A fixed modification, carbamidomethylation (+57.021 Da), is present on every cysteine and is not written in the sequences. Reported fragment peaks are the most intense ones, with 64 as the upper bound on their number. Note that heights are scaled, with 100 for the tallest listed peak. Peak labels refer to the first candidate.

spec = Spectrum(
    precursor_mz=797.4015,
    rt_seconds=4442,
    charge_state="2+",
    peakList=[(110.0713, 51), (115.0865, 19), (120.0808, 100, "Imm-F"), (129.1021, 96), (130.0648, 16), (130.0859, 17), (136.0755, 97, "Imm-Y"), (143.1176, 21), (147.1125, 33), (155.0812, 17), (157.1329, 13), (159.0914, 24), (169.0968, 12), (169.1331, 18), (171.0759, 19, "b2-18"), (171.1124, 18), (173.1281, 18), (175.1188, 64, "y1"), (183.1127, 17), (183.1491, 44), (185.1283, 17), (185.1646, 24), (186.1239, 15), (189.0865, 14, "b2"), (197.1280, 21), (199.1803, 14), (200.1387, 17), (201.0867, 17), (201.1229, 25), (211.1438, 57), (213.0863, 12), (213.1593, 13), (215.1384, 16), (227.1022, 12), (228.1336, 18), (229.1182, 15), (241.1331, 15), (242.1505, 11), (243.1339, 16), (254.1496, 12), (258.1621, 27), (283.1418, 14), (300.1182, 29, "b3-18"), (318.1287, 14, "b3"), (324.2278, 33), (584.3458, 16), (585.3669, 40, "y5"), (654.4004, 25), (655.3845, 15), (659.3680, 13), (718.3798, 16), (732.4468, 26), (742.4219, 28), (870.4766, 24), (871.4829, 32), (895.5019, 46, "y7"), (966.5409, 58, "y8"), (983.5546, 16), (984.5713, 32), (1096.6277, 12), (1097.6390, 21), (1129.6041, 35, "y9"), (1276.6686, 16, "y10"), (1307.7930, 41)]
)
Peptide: STEFYAYFPTVLR
Estimated confidence: high, 99%
Modified residues: none
Calculated monoisotopic mass: 1592.7875 Da
Precursor error: +0.6 ppm
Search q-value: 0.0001
Precursor neutral mass: 1592.788 Da
Apparently also in the isolation window: WVPLLLQSAPQLAR/2 at m/z 796.47, with y6 655.3845, y7 742.4219, y8 870.4766, y9 983.5546

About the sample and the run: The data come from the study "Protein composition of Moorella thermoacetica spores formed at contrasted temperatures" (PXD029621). Biological source: Moorella thermoacetica ATCC 39073. Conditions of this sample: strain: ATCC 39073; material: spores; treatment: sporulation at 55 °C; medium: meat liver agar; extract: total spore protein extract. Enzymatic digestion was performed using trypsin. Precursors were fragmented using HCD; instrument: Exactive Plus.